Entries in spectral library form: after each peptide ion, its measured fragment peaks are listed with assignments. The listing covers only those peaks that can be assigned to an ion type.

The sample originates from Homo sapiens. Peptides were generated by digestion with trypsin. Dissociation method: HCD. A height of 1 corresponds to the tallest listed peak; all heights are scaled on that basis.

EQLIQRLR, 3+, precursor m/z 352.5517
#1 '112.089','0.04' <immonium R-NH3>
#2 '158.094','0.04' <y(1)-NH3>
#3 '175.121','0.28' <y(1)>
#4 '222.658','0.05' <y(3)++>
#5 '240.101','0.38' <b(2)-H2O>
#6 '278.176','0.12' <y(4)-NH3++>
#7 '285.171','0.03' <int QR>
#8 '286.689','0.58' <y(4)++>
#9 '288.206','0.13' <y(2)>
#10 '334.719','0.04' <y(5)-NH3++>
#11 '343.231','1.00' <y(5)++>
#12 '398.256','0.05' <int IQR>
#13 '399.774','0.96' <y(6)++>
#14 '427.284','0.12' <y(3)-NH3>
#15 '455.291','0.47' <y(7)-NH3++>
#16 '463.804','0.08' <y(7)++>
#17 '511.345','0.07' <int LIQR>
#18 '555.344','0.44' <y(4)-NH3>
#19 '572.371','0.08' <y(4)>
#20 '668.428','0.12' <y(5)-NH3>
P(correct): 99%

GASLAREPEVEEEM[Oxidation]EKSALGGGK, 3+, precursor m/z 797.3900
#1 '101.071','0.11' <a(2)>
#2 '102.055','0.07' <immonium E>
#3 '129.102','1.00' <y(1)-H2O>
#4 '130.086','0.13' <y(1)-NH3>
#5 '147.113','0.21' <y(1)>
#6 '204.134','0.11' <y(2)>
#7 '216.098','0.06' <b(3)>
#8 '261.156','0.06' <y(3)>
#9 '318.177','0.19' <y(4)>
#10 '431.262','0.06' <y(5)>
#11 '502.299','0.12' <y(6)>
#12 '589.332','0.19' <y(7)>
#13 '717.423','0.15' <y(8)>
#14 '911.460','0.31' <b(9)>
#15 '1010.535','0.14' <b(10)>
#16 '1139.572','0.18' <b(11)>
#17 '1268.615','0.06' <b(12)>
P(correct): 99%

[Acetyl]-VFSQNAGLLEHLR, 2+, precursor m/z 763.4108
#1 '120.082','0.99' <immonium F>
#2 '175.120','0.19' <y(1)>
#3 '207.114','0.09' <int FS-CO>
#4 '216.099','0.15' <int SQ>
#5 '235.110','0.10' <int FS>
#6 '288.203','0.11' <y(2)>
#7 '289.155','0.23' <b(2)>
#8 '376.192','0.12' <b(3)>
#9 '425.264','0.13' <y(3)>
#10 '554.307','0.41' <y(4)>
#11 '567.307','0.42' <y(10)-NH3++>
#12 '667.397','0.17' <y(5)>
#13 '684.356','0.13' <y(12)-NH3++>
#14 '689.335','0.12' <b(6)>
#15 '692.874','0.16' <y(12)++>
#16 '754.908','0.17' <p-NH3++>
#17 '837.506','0.77' <y(7)>
#18 '908.535','0.52' <y(8)>
#19 '1022.575','1.00' <y(9)>
#20 '1237.673','0.44' <y(11)>
P(correct): 99%